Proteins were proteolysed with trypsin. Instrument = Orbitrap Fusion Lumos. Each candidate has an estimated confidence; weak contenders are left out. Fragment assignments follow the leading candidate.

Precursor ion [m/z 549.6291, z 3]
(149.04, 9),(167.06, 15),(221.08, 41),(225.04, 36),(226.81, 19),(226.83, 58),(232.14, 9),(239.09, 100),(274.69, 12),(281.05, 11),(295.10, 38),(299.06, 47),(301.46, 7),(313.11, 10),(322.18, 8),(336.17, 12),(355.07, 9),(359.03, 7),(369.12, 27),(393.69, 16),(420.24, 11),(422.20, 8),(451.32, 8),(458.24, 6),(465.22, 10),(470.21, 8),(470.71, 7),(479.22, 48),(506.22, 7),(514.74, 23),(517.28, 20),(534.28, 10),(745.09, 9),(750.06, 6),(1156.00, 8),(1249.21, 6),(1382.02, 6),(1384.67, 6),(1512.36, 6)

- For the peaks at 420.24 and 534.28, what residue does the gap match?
  A difference of 114.04 is observed; it matches asparagine (N), residue mass 114.04.

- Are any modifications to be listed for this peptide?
  Yes, the peptide has a TMTpro tag on the N-terminus, deamidation on N4 and a TMTpro tag on K10.

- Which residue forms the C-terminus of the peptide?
  That is lysine (K).

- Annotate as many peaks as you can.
  451.32 y1, 274.69 y2++, 420.24 b1, 534.28 b2, 336.17 b3++, 393.69 b4++, 422.20 b5++, 479.22 b6++, 514.74 b7++, 470.21 b6-H2O++, 470.71 b6-NH3++, 506.22 b7-NH3++

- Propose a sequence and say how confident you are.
  (tmtpro)-DNHN(deam)GNAAPK(tmtpro)
Confidence in the match: confident, 99%

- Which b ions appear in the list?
  b1, b2, b3, b4, b5, b6 and b7.